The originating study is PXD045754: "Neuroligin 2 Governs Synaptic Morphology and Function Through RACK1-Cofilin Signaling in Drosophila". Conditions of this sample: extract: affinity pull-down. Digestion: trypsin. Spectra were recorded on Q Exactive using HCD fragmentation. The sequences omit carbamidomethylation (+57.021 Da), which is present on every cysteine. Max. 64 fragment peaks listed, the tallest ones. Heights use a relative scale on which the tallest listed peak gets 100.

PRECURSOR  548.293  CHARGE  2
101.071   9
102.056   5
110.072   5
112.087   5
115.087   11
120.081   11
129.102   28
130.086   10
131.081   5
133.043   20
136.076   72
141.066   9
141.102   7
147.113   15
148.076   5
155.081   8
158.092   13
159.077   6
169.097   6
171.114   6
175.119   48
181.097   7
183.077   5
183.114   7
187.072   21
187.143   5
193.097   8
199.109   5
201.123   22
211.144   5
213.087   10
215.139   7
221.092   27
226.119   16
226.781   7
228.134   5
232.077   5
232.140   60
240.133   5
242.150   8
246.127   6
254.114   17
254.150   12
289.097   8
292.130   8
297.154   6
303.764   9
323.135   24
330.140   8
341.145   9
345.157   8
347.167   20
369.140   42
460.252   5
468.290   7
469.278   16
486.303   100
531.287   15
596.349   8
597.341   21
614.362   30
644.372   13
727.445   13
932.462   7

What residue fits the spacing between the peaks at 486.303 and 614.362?
The observed gap, 128.059, agrees with the residue mass of glutamine (Q), 128.059.

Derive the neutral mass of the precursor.
Neutral mass = 2 × (m/z − 1.00728) = 1094.571 Da.

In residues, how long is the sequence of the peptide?
Residues: 10.

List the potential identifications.
  [-17.0265]-QAADIQPTLR | 0.99

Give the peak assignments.
175.119 → y1 +R
486.303 → y4 +PTL
614.362 → y5 +Q
727.445 → y6 +I
183.077 → b2 +[-17.0265]-QA
254.114 → b3 +A
369.140 → b4 +D
158.092 → y1-NH3
468.290 → y4-H2O
469.278 → y4-NH3
596.349 → y5-H2O
155.081 → a2
226.119 → a3
341.145 → a4
101.071 → imm(Q)
112.087 → imm(R-NH3)

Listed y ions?
y1, y4, y5 and y6.

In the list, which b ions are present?
b2, b3 and b4.